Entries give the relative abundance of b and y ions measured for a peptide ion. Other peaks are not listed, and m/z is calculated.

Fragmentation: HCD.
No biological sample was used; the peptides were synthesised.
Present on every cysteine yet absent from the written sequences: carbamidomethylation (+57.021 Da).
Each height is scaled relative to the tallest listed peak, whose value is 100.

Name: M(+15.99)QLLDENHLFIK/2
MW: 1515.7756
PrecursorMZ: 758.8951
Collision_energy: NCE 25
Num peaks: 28
147.1128 25 y1
260.1969 25 y2
276.1013 97 b2
389.1853 100 b3
407.2653 34 y3
499.2240 4 b8^2
502.2694 21 b4
520.3494 15 y4
555.7661 10 b9^2
564.8060 3 y9^2
617.2963 13 b5
621.3481 13 y10^2
629.3002 20 b10^2
657.4083 10 y5
685.3774 5 y11^2
685.8423 9 b11^2
746.3389 4 b6
771.4512 14 y6
860.3818 3 b7
900.4938 22 y7
997.4407 7 b8
1015.5208 60 y8
1110.5248 14 b9
1128.6047 71 y9
1241.6888 49 y10
1257.5933 14 b10
1369.7474 2 y11
1370.6772 10 b11

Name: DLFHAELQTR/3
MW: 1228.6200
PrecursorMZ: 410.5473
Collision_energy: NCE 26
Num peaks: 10
175.1190 40 y1
229.1183 15 b2
276.1666 29 y2
404.2252 31 y3
427.7276 57 y7^2
501.2618 68 y8^2
517.3093 32 y4
584.2827 17 b5
646.3519 21 y5
717.3890 100 y6

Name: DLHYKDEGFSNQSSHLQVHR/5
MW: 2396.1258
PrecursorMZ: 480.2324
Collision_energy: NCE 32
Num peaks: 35
156.5926 3 y2^2
175.1190 41 y1
206.1268 2 y3^2
229.1183 8 b2
263.8208 9 y6^3
270.1561 2 y4^2
292.8315 2 y7^3
312.1779 48 y2
321.8421 3 y8^3
326.6981 10 y5^2
329.1714 3 b5^2
366.1772 48 b3
395.2275 62 y6^2
411.2463 40 y3
438.7436 60 y7^2
451.2061 8 b7^2
479.7169 21 b8^2
482.2596 100 y8^2
529.2405 16 b4
539.3049 35 y4
546.2889 16 y9^2
553.2511 22 b9^2
596.7671 17 b10^2
603.3104 9 y10^2
646.8264 9 y11^2
652.3889 58 y5
653.7886 12 b11^2
657.3355 3 b5
772.3624 5 b6
789.4478 7 y6
876.4799 3 y7
901.4050 5 b7
958.4265 6 b8
1105.4949 4 b9
1192.5270 2 b10

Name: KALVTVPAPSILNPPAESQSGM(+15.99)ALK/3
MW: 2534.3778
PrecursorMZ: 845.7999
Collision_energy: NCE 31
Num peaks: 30
147.1128 6 y1
200.1394 2 b2
260.1969 2 y2
313.2234 3 b3
331.2340 1 y3
412.2918 6 b4
439.2789 3 b9^2
482.7949 5 b10^2
513.3395 4 b5
535.2908 2 y5
539.3370 2 b11^2
567.7766 6 y11^2
595.8790 3 b12^2
612.4079 35 b6
616.3030 100 y12^2
622.3229 4 y6
709.4607 2 b7
750.3815 2 y7
780.4978 21 b8
837.4135 8 y8
962.4958 2 y19^2
964.5826 14 b10
966.4561 3 y9
1037.4932 4 y10
1077.6666 19 b11
1134.5459 21 y11
1190.7507 7 b12
1231.5988 36 y12
1304.7937 14 b13
1345.6416 7 y13

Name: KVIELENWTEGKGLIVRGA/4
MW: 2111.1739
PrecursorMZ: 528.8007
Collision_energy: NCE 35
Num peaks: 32
147.0764 1 y2
201.6266 1 y4^2
228.1707 6 b2
235.6523 1 b4^2
258.1686 4 y5^2
303.1775 11 y3
341.2547 15 b3
356.7156 1 b6^2
367.5523 2 y11^3
402.2459 42 y4
407.2689 11 y8^2
429.5787 1 y12^3
435.7796 33 y9^2
470.2973 25 b4
500.3009 39 y10^2
506.7767 1 b8^2
515.3300 39 y5
550.8248 100 y11^2
583.3813 29 b5
628.4141 10 y6
643.8644 29 y12^2
656.0422 4 b17^3
685.4355 58 y7
700.8859 23 y13^2
712.4240 14 b6
742.8908 2 b13^2
765.4072 4 y14^2
826.4669 18 b7
870.5519 13 y9
886.4705 2 y16^2
999.5945 5 y10
1100.6422 3 y11

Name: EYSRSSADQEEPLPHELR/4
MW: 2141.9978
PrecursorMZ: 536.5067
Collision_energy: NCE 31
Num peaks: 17
175.1190 12 y1
277.6559 7 y4^2
287.8362 5 y7^3
288.2030 13 y2
326.1823 52 y5^2
382.7243 6 y6^2
417.2456 8 y3
431.2507 40 y7^2
554.3045 13 y4
560.2933 5 y9^2
617.6379 2 y16^3
651.3573 100 y5
781.3475 2 b7
861.4941 33 y7
896.3745 9 b8
990.5367 3 y8
1024.4330 3 b9

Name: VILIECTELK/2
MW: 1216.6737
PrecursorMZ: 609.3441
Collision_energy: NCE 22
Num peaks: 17
147.1128 4 y1
213.1598 59 b2
260.1969 4 y2
326.2438 29 b3
389.2395 1 y3
439.3279 9 b4
490.2871 1 y4
503.2679 34 y8^2
559.8099 8 y9^2
568.3705 3 b5
650.3178 9 y5
779.3604 43 y6
892.4445 44 y7
958.4914 3 b8
1005.5285 100 y8
1071.5754 1 b9
1118.6125 3 y9

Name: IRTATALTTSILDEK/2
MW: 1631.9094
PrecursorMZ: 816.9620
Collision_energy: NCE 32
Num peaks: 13
147.1128 77 y1
276.1554 96 y2
391.1823 57 y3
504.2664 58 y4
727.4461 38 b7
760.4199 17 y14^2
906.4778 16 y8
929.5414 16 b9
1016.5735 47 b10
1129.6576 72 b11
1242.7416 47 b12
1357.7686 100 b13
1486.8112 17 b14

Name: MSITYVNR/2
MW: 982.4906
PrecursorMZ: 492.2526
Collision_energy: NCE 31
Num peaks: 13
175.1190 7 y1
219.0798 24 b2
276.1505 1 y4^2
289.1619 5 y2
326.6743 1 y5^2
332.1638 3 b3
383.2163 2 y6^2
388.2303 14 y3
433.2115 3 b4
551.2936 41 y4
652.3413 100 y5
765.4254 43 y6
852.4574 57 y7

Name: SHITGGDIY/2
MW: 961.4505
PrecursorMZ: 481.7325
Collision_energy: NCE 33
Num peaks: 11
182.0812 100 y1
225.0982 29 b2
295.1652 4 y2
334.6536 3 b7^2
338.1823 30 b3
439.2299 7 b4
496.2514 3 b5
553.2729 5 b6
625.2828 2 y6
668.2998 78 b7
781.3839 12 b8

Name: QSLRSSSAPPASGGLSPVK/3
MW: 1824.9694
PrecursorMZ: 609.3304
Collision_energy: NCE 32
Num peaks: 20
147.1128 24 y1
216.0979 3 b2
343.2340 20 y3
373.6932 5 b7^2
409.2118 6 b8^2
430.2660 7 y4
456.7611 21 y10^2
457.7382 11 b9^2
485.2831 4 b4
505.2875 75 y11^2
585.2991 3 b12^2
657.3930 10 y7
659.3471 5 b6
671.3541 3 y15^2
744.4250 27 y8
746.3792 12 b7
815.4622 19 y9
817.4163 100 b8
912.5149 64 y10
1009.5677 11 y11

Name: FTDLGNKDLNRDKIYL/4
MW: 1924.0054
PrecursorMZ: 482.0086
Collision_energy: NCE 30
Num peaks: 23
132.1019 37 y1
249.1234 15 b2
295.1652 48 y2
364.1503 8 b3
461.2613 3 y7^2
464.5929 2 y11^3
477.2344 1 b4
483.6001 17 y12^3
517.8033 18 y8^2
521.2947 56 y13^3
536.3442 2 y4
544.2898 8 b14^3
559.6370 58 y14^3
575.3168 9 y9^2
593.3196 100 y15^3
598.6442 2 b15^3
639.3643 10 y10^2
696.3857 7 y11^2
724.8964 49 y12^2
759.3890 7 b13^2
781.4385 23 y13^2
838.9520 6 y14^2
1034.5994 2 y8

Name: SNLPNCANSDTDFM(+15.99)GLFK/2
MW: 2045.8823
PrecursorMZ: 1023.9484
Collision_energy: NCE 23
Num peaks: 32
147.1128 2 y1
202.0822 7 b2
294.1812 4 y2
315.1663 5 b3
407.2653 1 y3
412.2191 1 b4
464.2867 3 y4
526.2620 1 b5
611.3221 2 y5
686.2927 3 b6
757.3298 3 b7
758.3906 3 y6
866.8689 100 y15^2
871.3727 2 b8
873.4175 2 y7
923.4109 22 y16^2
958.4047 1 b9
974.4652 3 y8
980.4324 1 y17^2
1073.4316 1 b10
1089.4921 2 y9
1174.4794 1 b11
1176.5242 5 y10
1289.5062 1 b12
1290.5671 6 y11
1361.6042 4 y12
1436.5747 1 b13
1521.6349 2 y13
1583.6101 1 b14
1635.6777 1 y14
1732.7306 3 y15
1753.7156 1 b16

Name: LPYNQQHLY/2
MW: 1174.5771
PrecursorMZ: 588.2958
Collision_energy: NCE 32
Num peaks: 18
182.0812 10 y1
211.1441 17 b2
295.1652 15 y2
374.2074 3 b3
432.2242 23 y3
441.2169 58 b7^2
483.2274 2 y7^2
488.2504 3 b4
497.7589 6 b8^2
531.7538 100 y8^2
560.2827 6 y4
616.3090 4 b5
688.3413 5 y5
744.3675 16 b6
802.3842 31 y6
881.4265 23 b7
965.4476 36 y7
1062.5004 17 y8